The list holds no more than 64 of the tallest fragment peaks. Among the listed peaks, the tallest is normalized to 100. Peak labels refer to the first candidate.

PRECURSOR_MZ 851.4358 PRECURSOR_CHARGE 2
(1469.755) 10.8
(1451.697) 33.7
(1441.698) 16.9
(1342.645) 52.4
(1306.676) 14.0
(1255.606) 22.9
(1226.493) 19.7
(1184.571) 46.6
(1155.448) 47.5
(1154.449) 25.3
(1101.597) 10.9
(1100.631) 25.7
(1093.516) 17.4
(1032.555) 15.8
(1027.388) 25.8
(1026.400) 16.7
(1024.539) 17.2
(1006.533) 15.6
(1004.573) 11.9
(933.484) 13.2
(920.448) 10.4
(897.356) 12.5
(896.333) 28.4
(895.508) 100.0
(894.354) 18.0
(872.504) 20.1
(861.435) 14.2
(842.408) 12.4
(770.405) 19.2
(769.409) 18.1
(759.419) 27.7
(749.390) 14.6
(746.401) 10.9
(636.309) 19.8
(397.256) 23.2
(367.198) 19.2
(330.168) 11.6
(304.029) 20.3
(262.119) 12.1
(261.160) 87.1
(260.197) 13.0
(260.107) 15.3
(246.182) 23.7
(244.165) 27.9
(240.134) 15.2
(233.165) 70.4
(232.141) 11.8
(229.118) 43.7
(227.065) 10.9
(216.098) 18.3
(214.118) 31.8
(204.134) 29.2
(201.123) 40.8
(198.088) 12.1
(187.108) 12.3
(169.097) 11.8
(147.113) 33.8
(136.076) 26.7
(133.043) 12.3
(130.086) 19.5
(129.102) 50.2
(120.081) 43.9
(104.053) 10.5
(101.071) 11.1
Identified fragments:
imm. F	120.081
y1-H2O	129.102
y1-NH3	130.086
imm. C(cam)	133.043
y1	147.113
a2	233.165
y2	260.197
b2	261.160
y3	397.256
internal PSSNLH	636.309
y8	895.508
y9-H2O	1006.533
y9	1024.539
y10	1184.571
y11	1255.606
y12	1342.645
y13	1441.698
Matches:
1) LFVSAC[Carbamidomethyl]EPSSNLHLK - confident, 99%
PTMs: carbamidomethylation on C6 | Molecular formula: C75H120N20O23S | Calculated monoisotopic mass: 1700.8556 Da | Error: +0.9 ppm | Matched intensity: 41% | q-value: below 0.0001 | Observed mass: 1700.857 Da | Stretches of unproven order: L1-F2, P8-L12

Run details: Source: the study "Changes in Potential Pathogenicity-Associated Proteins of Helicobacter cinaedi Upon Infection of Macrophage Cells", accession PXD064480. The sample derives from Helicobacter cinaedi CCUG 18818 = ATCC BAA-847. Proteins were subjected to digestion with trypsin. The data come from Q Exactive HF.